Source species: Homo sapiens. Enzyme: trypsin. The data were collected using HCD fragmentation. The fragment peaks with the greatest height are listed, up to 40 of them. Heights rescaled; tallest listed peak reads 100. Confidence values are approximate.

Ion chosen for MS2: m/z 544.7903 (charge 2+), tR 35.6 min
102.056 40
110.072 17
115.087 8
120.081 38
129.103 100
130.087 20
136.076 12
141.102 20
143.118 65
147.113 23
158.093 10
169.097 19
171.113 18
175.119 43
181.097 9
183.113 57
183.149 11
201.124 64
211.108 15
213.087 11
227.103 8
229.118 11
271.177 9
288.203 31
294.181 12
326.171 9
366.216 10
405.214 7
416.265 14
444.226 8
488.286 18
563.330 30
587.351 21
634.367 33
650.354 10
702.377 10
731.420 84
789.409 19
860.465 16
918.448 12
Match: EVEPAFQLR
Match confidence: 0.99
Next best: none found
Elemental formula: C49H77N13O15
Calculated monoisotopic mass: 1087.5662 Da
Matched intensity: 53%
Protein: Protocadherin-16 (DCHS1, Q96JQ0)
Location: 1816-1824
Species: Homo sapiens
Ion assignments: 731.420 (y6) | 201.124 (a2) | 175.119 (y1) | 102.056 (a1) | 120.081 (imm. F) | 634.367 (y5) | 288.203 (y2) | 563.330 (y4) | 141.102 (int. PA-CO) | 169.097 (int. PA) | 860.465 (y7) | 211.108 (b2-H2O) | 416.265 (y3) | 229.118 (b2) | 158.093 (y1-NH3) | 366.216 (y6++) | 271.177 (y2-NH3) | 326.171 (int. VEP) | 444.226 (int. PAFQ) | 227.103 (int. EP)